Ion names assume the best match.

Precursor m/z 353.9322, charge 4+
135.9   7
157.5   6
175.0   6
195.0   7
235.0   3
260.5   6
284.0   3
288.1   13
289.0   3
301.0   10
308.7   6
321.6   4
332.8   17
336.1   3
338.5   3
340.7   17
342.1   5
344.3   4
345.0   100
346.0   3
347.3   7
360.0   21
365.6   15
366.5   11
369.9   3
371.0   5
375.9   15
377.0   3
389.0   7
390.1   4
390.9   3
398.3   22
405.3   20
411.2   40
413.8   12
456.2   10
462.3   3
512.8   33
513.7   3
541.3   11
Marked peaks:
411.2  b4
288.1  y2
541.3  y9-H2O²⁺
175.0  y1
Candidates, best first:
1. AELPRNEADELR (confidence 0.80)
Observed mass: 1411.700 Da

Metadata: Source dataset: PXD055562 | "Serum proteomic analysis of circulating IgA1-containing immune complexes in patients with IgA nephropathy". Organism(s): Homo sapiens. Protease used: trypsin. Mass spectrometer: LTQ Orbitrap Velos. Fragment m/z values are accurate only to about 0.5.